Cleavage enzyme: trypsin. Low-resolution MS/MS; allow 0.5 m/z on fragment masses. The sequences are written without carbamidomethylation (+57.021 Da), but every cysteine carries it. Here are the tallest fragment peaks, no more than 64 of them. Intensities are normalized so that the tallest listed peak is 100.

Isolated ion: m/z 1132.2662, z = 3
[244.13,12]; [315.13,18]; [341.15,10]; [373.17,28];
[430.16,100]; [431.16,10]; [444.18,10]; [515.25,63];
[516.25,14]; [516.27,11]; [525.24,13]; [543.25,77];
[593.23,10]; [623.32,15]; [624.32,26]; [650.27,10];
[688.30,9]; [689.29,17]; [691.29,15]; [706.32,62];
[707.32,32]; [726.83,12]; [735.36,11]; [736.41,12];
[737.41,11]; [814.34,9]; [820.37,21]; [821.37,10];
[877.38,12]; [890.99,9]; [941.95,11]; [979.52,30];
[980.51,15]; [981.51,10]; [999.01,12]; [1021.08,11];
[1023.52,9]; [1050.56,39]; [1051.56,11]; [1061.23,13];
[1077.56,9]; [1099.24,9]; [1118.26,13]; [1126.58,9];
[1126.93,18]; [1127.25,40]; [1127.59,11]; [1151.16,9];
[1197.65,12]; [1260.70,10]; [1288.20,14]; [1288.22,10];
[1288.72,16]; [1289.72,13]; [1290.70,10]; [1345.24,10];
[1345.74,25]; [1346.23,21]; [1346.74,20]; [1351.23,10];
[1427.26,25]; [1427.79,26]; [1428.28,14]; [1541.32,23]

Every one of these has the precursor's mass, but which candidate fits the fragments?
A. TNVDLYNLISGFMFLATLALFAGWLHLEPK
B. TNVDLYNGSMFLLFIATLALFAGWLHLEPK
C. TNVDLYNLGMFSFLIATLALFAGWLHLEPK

B. Matched ions (b and y): 16 for A, 20 for B and 17 for C.

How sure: almost certain
Marked peaks:
- y2, 244.13
- y3, 373.17
- y5, 623.32
- y6, 736.41
- y8, 979.52
- y9, 1050.56
- y10, 1197.65
- y16^2+, 890.99
- y18^2+, 1021.08
- y20^2+, 1151.16
- y23^2+, 1288.20
- y24^2+, 1345.24
- b3, 315.13
- b4, 430.16
- b5, 543.25
- b6, 706.32
- b7, 820.37
- b8, 877.38
- b5-18, 525.24
- b6-18, 688.30
- b6-17, 689.29
- b17-18^2+, 941.95
- a5, 515.25
- parent-18^3+, 1126.58
- b4 iso1, 431.16
- b6 iso1, 707.32
- b7 iso1, 821.37
- y8 iso1, 980.51
- y9 iso1, 1051.56